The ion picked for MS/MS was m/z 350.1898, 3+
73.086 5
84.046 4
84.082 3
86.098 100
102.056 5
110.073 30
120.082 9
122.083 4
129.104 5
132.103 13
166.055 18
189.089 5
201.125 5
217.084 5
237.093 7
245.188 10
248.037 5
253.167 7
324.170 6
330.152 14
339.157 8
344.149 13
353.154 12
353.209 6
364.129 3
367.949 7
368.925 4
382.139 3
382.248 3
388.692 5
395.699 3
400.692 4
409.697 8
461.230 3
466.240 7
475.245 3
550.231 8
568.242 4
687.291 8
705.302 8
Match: VEDHSVHLL
Probability correct: 99%
Elemental formula: C46H73N13O15
Calculated mass: 1047.5349 Da
Error: +12.1 ppm
Bonds covered: 6 of 8
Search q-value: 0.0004
From protein: Thymidylate kinase (DTYMK, P23919)
Observed mass: 1047.548 Da
Stretches of unproven order: E2-D3, H4-S5
Annotation:
84.046  immonium E-H2O
86.098  immonium L/I
102.056  immonium E
110.073  immonium H
132.103  y1
201.125  a2
245.188  y2
324.170  internal HSV
344.149  b3
353.209  y6++
364.129  internal EDH-H2O
382.139  internal EDH
382.248  y3
461.230  internal HSVH
466.240  y8-H2O++
475.245  y8++
550.231  b5-H2O
568.242  b5

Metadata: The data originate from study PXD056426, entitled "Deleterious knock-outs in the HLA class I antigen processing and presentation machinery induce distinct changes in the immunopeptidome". Sample: Homo sapiens. Sample conditions: strain: HAP1; material: cultured cells; extract: HLA class I immunopeptides (W6/32 immunoprecipitation). Data were acquired on peptides that had not been treated with a protease. MS2 spectra: HCD, acquired on Q Exactive HF.